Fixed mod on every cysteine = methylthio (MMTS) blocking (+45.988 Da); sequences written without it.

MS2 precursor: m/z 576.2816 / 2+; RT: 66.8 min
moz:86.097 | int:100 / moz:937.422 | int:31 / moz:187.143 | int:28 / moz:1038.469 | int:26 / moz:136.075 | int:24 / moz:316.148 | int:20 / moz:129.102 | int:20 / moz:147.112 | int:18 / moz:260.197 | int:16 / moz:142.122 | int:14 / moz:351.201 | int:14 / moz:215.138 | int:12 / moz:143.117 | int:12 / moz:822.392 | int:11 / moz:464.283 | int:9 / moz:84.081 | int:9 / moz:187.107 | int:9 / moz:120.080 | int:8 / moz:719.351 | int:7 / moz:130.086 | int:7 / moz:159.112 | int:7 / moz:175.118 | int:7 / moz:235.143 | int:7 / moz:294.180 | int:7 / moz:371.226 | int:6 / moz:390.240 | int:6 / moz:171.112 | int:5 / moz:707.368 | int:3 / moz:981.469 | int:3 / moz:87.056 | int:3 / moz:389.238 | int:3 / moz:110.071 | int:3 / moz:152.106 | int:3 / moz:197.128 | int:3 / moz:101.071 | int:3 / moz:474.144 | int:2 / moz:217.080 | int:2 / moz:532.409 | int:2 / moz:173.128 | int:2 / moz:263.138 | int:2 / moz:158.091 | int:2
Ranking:
#1 ITDDNEIGFK (0.99)
Error: -1.7 ppm; Share of listed intensity explained: 70%; Backbone bonds with an ion: 8 of 9; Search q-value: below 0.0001; Protein: Rho-GTPase-activating protein RGD2 (RGD2, P43556); Protein's organism: Saccharomyces cerevisiae; Residues whose order the peaks leave open: N5-E6
Assignments:
moz:86.097 | int:100 | annotation:immonium L/I / moz:937.422 | int:31 | annotation:y8 / moz:187.143 | int:28 | annotation:a2 / moz:1038.469 | int:26 | annotation:y9 / moz:136.075 | int:24 | annotation:? / moz:316.148 | int:20 | annotation:? / moz:129.102 | int:20 | annotation:y1-H2O / moz:147.112 | int:18 | annotation:y1 / moz:260.197 | int:16 | annotation:? / moz:142.122 | int:14 | annotation:? / moz:351.201 | int:14 | annotation:y3 / moz:215.138 | int:12 | annotation:b2 / moz:143.117 | int:12 | annotation:IG-CO internal / moz:822.392 | int:11 | annotation:y7 / moz:464.283 | int:9 | annotation:y4 / moz:84.081 | int:9 | annotation:immonium K-NH3 / moz:187.107 | int:9 | annotation:? / moz:120.080 | int:8 | annotation:immonium F / moz:719.351 | int:7 | annotation:? / moz:130.086 | int:7 | annotation:y1-NH3 / moz:159.112 | int:7 | annotation:? / moz:175.118 | int:7 | annotation:? / moz:235.143 | int:7 | annotation:? / moz:294.180 | int:7 | annotation:y2 / moz:371.226 | int:6 | annotation:? / moz:390.240 | int:6 | annotation:? / moz:171.112 | int:5 | annotation:IG internal / moz:707.368 | int:3 | annotation:y6 / moz:981.469 | int:3 | annotation:? / moz:87.056 | int:3 | annotation:immonium N / moz:389.238 | int:3 | annotation:? / moz:110.071 | int:3 | annotation:? / moz:152.106 | int:3 | annotation:? / moz:197.128 | int:3 | annotation:b2-H2O / moz:101.071 | int:3 | annotation:? / moz:474.144 | int:2 | annotation:DDNE internal / moz:217.080 | int:2 | annotation:TD internal / moz:532.409 | int:2 | annotation:? / moz:173.128 | int:2 | annotation:? / moz:263.138 | int:2 | annotation:? / moz:158.091 | int:2 | annotation:?

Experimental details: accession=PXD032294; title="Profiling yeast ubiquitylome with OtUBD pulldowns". The biological material was derived from Saccharomyces cerevisiae. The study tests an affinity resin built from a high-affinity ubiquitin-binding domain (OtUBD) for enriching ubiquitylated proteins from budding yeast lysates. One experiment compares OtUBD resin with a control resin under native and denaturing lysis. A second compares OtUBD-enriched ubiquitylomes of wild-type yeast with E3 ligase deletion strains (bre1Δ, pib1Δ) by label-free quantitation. Sample conditions: material: whole cell lysate, affinity pulldown eluate; medium: YPD; time: mid-exponential phase. The digestion used trypsin. Data were collected on Q Exactive.